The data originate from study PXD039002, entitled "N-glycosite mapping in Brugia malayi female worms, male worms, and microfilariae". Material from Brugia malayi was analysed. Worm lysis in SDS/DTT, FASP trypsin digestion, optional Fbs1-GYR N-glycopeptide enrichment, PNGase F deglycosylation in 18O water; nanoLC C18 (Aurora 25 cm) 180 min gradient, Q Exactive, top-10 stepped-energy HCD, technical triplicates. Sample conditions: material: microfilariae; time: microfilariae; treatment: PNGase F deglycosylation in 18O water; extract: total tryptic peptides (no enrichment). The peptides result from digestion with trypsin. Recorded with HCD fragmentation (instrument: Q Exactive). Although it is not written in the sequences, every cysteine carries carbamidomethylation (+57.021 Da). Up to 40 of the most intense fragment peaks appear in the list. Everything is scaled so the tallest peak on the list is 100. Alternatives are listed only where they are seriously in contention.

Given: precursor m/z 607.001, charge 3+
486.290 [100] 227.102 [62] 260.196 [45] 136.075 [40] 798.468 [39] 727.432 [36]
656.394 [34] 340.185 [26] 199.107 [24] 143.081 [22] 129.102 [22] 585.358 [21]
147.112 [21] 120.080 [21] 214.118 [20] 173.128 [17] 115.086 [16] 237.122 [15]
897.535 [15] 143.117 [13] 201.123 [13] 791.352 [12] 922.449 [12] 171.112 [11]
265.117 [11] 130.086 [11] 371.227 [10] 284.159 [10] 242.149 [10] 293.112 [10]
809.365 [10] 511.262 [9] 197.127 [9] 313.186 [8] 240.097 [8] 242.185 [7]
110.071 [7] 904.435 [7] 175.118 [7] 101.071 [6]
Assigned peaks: 486.290 y4, 227.102 int(PE), 260.196 y2, 136.075 imm Y, 798.468 y8, 727.432 y7, 656.394 y6, 340.185 int(PEL), 199.107 int(PE-CO), 143.081 int(AA), 129.102 y1-H2O, 585.358 y5, 147.112 y1, 214.118 int(AAA), 173.128 a2, 115.086 int(AA-CO), 237.122 int(TY-CO), 897.535 y9, 143.117 int(VA-CO), 201.123 b2, 791.352 b7-H2O, 922.449 b8, 171.112 int(VA), 265.117 int(TY), 130.086 y1-NH3, 371.227 y3-H2O, 284.159 b3-H2O, 242.149 int(VAA), 293.112 int(YE), 809.365 b7, 197.127 int(VP), 313.186 int(VAAA), 242.185 y2-H2O, 904.435 b8-H2O, 101.071 imm Q
ID: LSTYEQSLVAAAVPELK, probability 0.99
Modifications: none
Elemental formula: C82H135N19O27
Monoisotopic mass: 1817.9775 Da
From protein: Malate dehydrogenase (bma-mdh-2, A0A0H5SP26)
Observed mass: 1817.981 Da
Order taken from the database: L1-S2, T3-S7, P14-E15